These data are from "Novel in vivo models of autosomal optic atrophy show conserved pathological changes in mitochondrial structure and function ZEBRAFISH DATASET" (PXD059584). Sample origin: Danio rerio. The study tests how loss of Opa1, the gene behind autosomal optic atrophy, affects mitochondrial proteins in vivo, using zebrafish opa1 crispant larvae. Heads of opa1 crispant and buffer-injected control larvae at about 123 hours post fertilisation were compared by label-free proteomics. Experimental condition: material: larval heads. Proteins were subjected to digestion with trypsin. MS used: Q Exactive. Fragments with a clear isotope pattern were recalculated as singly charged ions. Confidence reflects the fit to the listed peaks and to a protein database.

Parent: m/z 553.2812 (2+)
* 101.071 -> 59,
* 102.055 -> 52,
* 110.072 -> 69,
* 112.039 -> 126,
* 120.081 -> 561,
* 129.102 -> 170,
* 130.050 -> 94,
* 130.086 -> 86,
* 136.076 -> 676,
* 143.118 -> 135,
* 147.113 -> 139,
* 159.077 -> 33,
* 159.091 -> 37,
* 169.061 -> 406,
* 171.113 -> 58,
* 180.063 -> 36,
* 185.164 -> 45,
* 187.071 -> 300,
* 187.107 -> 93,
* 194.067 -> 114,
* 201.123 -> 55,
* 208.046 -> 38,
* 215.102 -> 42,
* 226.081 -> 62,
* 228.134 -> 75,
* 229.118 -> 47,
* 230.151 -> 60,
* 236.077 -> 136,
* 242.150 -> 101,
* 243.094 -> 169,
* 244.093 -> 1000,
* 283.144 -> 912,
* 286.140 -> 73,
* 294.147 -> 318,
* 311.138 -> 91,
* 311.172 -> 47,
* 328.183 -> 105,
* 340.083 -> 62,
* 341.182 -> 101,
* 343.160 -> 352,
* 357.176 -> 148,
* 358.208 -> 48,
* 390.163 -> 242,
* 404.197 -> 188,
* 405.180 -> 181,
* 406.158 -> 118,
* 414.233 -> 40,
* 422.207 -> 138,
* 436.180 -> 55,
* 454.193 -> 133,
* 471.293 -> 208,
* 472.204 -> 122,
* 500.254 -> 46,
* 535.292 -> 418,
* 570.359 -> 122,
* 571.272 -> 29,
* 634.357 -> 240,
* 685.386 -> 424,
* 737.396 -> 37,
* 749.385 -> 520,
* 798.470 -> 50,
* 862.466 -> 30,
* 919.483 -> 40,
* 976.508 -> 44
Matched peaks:
  147.113 y(1)+
  294.147 y(2)+
  422.207 y(3)+
  535.292 y(4)+
  634.357 y(5)+
  749.385 y(6)+
  862.466 y(7)+
  919.483 y(8)+
  976.508 y(9)+
  130.050 b(1)+
  187.071 b(2)+
  244.093 b(3)+
  357.176 b(4)+
  472.204 b(5)+
  571.272 b(6)+
  129.102 y(1)-H2O+
  130.086 y(1)-NH3+
  230.151 y(2)-CH4SO+
  358.208 y(3)-CH4SO+
  404.197 y(3)-H2O+
  405.180 y(3)-NH3+
  471.293 y(4)-CH4SO+
  570.359 y(5)-CH4SO+
  685.386 y(6)-CH4SO+
  798.470 y(7)-CH4SO+
  169.061 b(2)-H2O+
  226.081 b(3)-H2O+
  454.193 b(5)-H2O+
  102.055 a(1)+
  159.077 a(2)+
  143.118 internal GL-CO
  171.113 internal GL
  187.107 internal DV-CO
  201.123 internal LD-CO
  215.102 internal DV
  228.134 internal GGL
  229.118 internal LD
  242.150 internal LQ
  286.140 internal GLD
  328.183 internal LDV
  343.160 internal GGLD
  101.071 imm Q
Best match: [Acetyl]-SGGLDVLQM[Oxidation]K
P(correct): 99%
Modifications: acetylation on the N-terminus and oxidation on M9
Calculated mass: 1104.5485 Da
Mass error: -0.6 ppm
Backbone bonds with an ion: 9 of 9
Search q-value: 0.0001
Source protein: Small ribosomal subunit protein uS2 (rpsa, Q803F6)
Residues: 2-11
Organism: Danio rerio